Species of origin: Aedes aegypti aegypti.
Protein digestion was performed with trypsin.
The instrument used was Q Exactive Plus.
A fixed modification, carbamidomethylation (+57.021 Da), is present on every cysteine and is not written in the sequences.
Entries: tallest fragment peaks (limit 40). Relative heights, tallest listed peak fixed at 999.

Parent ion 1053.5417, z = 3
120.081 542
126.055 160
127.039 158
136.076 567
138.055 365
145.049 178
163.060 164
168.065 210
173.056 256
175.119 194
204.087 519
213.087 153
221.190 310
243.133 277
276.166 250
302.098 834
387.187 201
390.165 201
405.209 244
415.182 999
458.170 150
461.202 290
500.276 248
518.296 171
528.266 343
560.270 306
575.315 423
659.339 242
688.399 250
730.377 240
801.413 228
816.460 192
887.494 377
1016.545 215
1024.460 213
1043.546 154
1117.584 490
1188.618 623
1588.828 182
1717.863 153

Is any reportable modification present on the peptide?
No modification to report.

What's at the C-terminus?
That is arginine (R).

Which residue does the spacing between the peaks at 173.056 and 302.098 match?
They sit 129.042 apart, and that matches glutamate (E) (residue mass 129.043).

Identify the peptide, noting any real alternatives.
1. GDELIPYEAVVAALEADTIATEAQLGIETR	99%

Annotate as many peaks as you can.
175.119 is y1+; 276.166 is y2+; 405.209 is y3+; 518.296 is y4+; 575.315 is y5+; 688.399 is y6+; 816.460 is y7+; 887.494 is y8+; 1016.545 is y9+; 1117.584 is y10+; 1188.618 is y11+; 1588.828 is y15+; 1717.863 is y16+; 173.056 is b2+; 302.098 is b3+; 415.182 is b4+; 528.266 is b5+; 387.187 is a4+; 243.133 is EL internal; 390.165 is PYE internal; 461.202 is PYEA internal; 560.270 is PYEAV internal; 659.339 is PYEAVV internal; 136.076 is imm. Y

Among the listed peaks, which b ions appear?
b2, b3, b4 and b5.

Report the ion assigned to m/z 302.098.
m/z 302.098 is b3+: the first 3 residues (GDE), charge 1+.

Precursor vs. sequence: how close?
The calculated m/z equals 1053.5416; accordingly, the error equals +0.1 ppm.